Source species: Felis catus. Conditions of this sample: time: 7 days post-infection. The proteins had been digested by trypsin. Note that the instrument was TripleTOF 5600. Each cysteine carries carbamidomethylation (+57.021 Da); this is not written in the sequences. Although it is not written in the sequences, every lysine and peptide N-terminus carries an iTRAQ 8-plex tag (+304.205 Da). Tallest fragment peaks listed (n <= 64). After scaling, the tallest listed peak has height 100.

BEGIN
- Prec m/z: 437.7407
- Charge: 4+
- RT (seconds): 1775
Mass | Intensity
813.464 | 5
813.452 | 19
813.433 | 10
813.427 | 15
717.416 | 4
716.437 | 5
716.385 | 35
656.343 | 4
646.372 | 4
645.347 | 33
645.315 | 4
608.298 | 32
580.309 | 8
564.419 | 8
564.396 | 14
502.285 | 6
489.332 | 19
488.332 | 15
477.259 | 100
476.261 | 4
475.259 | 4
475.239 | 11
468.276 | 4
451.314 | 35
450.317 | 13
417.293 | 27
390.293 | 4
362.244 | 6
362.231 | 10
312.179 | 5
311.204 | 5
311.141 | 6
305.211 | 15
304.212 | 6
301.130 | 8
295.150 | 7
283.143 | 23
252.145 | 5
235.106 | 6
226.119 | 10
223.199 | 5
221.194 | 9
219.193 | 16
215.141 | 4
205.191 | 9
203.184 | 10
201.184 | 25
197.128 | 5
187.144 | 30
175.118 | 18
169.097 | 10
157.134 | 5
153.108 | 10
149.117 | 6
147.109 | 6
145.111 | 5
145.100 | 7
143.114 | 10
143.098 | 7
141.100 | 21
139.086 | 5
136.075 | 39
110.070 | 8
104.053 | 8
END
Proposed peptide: GDMITLPAGIYHR (secure)
PTMs: only the fixed ones
Calculated monoisotopic mass: 1746.9394 Da
Protein: Acireductone dioxygenase (ADI1, A0ABI7VQ95)
Location: 122-134
Taxon: Felis catus
Order taken from the database: I4-L6, G9-I10
Fragment matches: imm(M) at 104.053; imm(H) at 110.070; imm(Y) at 136.075; y1 at 175.118; int PAG at 226.119; y2-NH3 at 295.150; tag ion at 305.211; y2 at 312.179; b1 at 362.231; y3 at 475.239; b2 at 477.259; a3 at 580.309; b3 at 608.298; y5 at 645.347; y6 at 716.385; y7 at 813.433